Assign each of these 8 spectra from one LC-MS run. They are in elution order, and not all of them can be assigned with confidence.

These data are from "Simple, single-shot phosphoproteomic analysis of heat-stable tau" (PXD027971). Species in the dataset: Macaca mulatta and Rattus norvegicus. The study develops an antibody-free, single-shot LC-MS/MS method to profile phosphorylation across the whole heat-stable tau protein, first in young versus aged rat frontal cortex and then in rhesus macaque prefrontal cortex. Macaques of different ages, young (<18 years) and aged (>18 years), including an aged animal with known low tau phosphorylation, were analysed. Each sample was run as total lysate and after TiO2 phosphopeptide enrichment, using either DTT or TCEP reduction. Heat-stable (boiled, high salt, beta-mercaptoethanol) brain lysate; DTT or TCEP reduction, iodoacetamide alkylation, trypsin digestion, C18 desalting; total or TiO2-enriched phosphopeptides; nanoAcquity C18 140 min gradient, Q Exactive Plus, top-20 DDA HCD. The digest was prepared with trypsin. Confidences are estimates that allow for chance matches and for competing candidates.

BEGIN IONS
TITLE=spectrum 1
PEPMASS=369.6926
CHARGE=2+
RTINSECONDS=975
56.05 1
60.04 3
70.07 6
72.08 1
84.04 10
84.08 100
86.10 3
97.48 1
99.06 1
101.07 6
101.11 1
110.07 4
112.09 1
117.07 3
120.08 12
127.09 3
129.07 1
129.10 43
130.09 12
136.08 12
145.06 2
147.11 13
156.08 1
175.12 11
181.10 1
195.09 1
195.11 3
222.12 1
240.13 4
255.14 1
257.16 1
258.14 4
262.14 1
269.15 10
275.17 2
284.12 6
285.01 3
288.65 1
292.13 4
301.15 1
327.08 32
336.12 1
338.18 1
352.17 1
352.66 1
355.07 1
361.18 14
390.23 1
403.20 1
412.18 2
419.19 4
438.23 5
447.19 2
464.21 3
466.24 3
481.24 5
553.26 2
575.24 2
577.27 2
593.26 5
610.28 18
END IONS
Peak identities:
y1+: 147.11
y2+: 262.14
y5+: 553.26
y6+: 610.28
y1-H2O+: 129.10
y1-NH3+: 130.09
y3-H2O+: 301.15
y6-NH3+: 593.26
b4-NH3+: 403.20
b6-NH3+: 575.24
a1+: 101.11
precursor-NH3++: 361.18
imm(K-NH3): 84.08
imm(Y): 136.08
Call: KGYAGDK
Confidence: 0.70
Alternative assignments: anything else 0.30
Precursor neutral mass: 737.371 Da

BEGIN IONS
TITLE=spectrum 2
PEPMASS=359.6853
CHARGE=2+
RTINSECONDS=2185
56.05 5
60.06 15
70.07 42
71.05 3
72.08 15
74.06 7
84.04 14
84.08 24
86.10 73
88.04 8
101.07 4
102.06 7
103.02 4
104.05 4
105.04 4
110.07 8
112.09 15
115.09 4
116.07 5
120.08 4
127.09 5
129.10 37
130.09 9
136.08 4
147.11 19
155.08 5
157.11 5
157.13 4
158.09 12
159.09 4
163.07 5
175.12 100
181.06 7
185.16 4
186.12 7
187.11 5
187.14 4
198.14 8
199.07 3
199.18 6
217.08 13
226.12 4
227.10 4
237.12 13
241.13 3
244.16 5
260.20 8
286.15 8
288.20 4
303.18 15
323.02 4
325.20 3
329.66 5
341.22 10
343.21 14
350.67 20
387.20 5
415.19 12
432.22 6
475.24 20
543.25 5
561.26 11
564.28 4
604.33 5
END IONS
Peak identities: nothing assigned
Call: no peptide assigned
Precursor neutral mass: 717.356 Da

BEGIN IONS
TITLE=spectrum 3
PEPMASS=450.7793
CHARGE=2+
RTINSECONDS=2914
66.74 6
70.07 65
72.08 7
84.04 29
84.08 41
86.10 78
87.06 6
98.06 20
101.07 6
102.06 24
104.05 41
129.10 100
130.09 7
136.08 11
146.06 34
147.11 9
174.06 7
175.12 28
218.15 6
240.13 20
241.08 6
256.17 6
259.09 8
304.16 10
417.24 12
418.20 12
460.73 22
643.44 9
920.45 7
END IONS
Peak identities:
y1+: 175.12
y2+: 304.16
y3+: 417.24
imm(E-H2O): 84.04
imm(K-NH3): 84.08
imm(L/I): 86.10
imm(E): 102.06
Call: KILELER
Confidence: 0.25
Alternative assignments: anything else 0.75
Precursor neutral mass: 899.544 Da

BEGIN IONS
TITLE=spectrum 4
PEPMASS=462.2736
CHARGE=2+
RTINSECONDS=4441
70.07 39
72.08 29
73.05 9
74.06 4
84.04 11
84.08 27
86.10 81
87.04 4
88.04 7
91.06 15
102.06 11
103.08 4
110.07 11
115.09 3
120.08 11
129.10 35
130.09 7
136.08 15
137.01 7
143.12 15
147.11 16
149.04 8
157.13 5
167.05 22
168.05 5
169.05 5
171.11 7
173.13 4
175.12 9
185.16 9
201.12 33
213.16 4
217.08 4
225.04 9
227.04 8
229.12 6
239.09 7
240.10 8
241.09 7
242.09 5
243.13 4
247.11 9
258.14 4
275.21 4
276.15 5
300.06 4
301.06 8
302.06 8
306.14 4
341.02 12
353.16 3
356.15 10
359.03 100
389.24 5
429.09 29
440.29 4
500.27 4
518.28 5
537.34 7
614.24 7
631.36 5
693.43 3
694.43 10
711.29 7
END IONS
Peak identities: nothing assigned
Call: not identified
Precursor neutral mass: 922.533 Da

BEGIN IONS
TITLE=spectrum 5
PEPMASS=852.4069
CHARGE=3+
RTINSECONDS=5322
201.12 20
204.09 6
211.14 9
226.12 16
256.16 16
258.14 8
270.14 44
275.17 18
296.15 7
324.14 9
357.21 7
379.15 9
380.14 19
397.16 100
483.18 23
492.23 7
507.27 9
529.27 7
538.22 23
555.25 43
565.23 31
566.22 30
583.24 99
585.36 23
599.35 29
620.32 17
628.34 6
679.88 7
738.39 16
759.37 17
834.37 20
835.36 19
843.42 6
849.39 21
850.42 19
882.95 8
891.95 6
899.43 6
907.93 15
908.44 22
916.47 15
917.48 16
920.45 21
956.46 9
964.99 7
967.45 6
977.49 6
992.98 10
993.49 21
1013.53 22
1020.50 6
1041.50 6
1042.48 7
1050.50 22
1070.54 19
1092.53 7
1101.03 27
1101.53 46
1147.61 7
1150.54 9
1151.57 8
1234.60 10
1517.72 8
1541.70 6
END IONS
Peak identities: nothing assigned
Call: unidentified
Precursor neutral mass: 2554.199 Da

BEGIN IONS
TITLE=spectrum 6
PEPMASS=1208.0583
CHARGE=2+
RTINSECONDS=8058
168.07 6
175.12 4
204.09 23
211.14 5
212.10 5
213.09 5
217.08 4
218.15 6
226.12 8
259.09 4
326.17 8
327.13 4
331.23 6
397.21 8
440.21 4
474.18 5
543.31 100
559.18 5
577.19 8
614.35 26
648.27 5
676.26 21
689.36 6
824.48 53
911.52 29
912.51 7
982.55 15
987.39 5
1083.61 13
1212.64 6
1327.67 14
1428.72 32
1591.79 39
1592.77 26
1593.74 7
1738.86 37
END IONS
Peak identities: nothing assigned
Call: none found
Precursor neutral mass: 2414.102 Da

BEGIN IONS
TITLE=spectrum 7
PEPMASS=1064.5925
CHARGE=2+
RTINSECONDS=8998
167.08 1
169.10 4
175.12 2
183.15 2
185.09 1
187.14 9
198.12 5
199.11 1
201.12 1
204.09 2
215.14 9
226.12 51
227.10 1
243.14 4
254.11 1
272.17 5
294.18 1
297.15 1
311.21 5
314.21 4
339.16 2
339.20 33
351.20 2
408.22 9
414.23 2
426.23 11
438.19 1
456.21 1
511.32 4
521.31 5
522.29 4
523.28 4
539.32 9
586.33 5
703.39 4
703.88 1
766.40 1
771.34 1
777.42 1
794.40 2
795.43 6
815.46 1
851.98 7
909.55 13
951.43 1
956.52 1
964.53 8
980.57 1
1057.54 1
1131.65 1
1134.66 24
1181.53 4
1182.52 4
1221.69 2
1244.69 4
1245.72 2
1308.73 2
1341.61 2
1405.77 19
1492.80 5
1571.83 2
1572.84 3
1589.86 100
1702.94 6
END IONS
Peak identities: nothing assigned
Call: unassigned
Precursor neutral mass: 2127.170 Da

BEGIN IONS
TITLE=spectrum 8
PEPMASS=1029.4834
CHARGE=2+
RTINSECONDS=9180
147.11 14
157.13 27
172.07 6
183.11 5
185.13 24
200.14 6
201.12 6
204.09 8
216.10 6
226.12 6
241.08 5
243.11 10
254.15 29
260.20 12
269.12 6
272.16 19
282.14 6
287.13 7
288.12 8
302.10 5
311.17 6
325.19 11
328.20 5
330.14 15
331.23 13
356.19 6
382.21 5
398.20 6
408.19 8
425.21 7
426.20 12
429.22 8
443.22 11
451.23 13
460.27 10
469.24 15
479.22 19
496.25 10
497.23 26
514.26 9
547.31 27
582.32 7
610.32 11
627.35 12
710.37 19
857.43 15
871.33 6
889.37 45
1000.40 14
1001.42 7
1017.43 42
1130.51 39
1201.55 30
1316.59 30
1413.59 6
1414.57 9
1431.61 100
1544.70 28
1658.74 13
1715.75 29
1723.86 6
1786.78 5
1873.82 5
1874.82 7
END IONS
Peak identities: nothing assigned
Call: not identified
Precursor neutral mass: 2056.952 Da